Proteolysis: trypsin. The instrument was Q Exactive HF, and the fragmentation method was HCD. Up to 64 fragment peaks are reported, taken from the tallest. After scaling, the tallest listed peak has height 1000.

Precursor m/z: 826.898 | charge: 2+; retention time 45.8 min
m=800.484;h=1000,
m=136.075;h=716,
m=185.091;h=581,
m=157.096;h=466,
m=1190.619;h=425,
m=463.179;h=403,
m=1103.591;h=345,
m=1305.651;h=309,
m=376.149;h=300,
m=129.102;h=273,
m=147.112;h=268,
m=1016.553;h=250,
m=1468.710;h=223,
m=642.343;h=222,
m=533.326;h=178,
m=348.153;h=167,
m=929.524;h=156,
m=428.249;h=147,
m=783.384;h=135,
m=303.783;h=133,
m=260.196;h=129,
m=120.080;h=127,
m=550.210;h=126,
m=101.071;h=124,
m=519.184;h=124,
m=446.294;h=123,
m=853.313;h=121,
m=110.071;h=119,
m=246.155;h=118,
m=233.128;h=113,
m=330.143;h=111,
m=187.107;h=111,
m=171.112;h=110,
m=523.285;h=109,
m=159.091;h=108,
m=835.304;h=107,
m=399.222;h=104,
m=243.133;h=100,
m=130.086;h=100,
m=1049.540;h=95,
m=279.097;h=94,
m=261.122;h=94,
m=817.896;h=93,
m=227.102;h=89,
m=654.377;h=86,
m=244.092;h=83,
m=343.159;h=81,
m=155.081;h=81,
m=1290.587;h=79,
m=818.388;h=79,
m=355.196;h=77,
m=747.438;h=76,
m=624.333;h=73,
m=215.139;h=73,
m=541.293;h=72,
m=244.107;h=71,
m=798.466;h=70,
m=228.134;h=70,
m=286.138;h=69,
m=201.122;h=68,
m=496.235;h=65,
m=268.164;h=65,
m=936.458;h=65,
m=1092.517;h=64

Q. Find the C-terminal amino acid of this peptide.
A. Lysine, written K.

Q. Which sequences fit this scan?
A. SPYDSSSEPGLSSVIK
ID confidence: high

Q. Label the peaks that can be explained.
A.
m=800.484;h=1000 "y8",
m=136.075;h=716 "imm Y",
m=185.091;h=581 "b2",
m=157.096;h=466 "a2",
m=1190.619;h=425 "y12",
m=463.179;h=403 "b4",
m=1103.591;h=345 "y11",
m=1305.651;h=309 "y13",
m=376.149;h=300 "internal PYD",
m=129.102;h=273 "y1-H2O",
m=147.112;h=268 "y1",
m=1016.553;h=250 "y10",
m=1468.710;h=223 "y14",
m=642.343;h=222 "?",
m=533.326;h=178 "y5",
m=348.153;h=167 "b3",
m=929.524;h=156 "y9",
m=428.249;h=147 "?",
m=783.384;h=135 "y15++",
m=303.783;h=133 "?",
m=260.196;h=129 "y2",
m=120.080;h=127 "?",
m=550.210;h=126 "b5",
m=101.071;h=124 "?",
m=519.184;h=124 "?",
m=446.294;h=123 "y4",
m=853.313;h=121 "b8",
m=110.071;h=119 "?",
m=246.155;h=118 "?",
m=233.128;h=113 "internal PY-CO",
m=330.143;h=111 "b3-H2O",
m=187.107;h=111 "internal SV",
m=171.112;h=110 "internal GL",
m=523.285;h=109 "?",
m=159.091;h=108 "?",
m=835.304;h=107 "b8-H2O",
m=399.222;h=104 "?",
m=243.133;h=100 "?",
m=130.086;h=100 "y1-NH3",
m=1049.540;h=95 "?",
m=279.097;h=94 "internal YD",
m=261.122;h=94 "internal PY",
m=817.896;h=93 "precursor-H2O++",
m=227.102;h=89 "internal EP",
m=654.377;h=86 "?",
m=244.092;h=83 "?",
m=343.159;h=81 "?",
m=155.081;h=81 "internal PG",
m=1290.587;h=79 "?",
m=818.388;h=79 "precursor-NH3++",
m=355.196;h=77 "internal PGLS",
m=747.438;h=76 "?",
m=624.333;h=73 "?",
m=215.139;h=73 "?",
m=541.293;h=72 "internal PGLSSV",
m=244.107;h=71 "?",
m=798.466;h=70 "?",
m=228.134;h=70 "?",
m=286.138;h=69 "?",
m=201.122;h=68 "internal LS",
m=496.235;h=65 "?",
m=268.164;h=65 "internal PGL",
m=936.458;h=65 "?",
m=1092.517;h=64 "?"

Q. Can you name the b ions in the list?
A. b2, b3, b4, b5 and b8.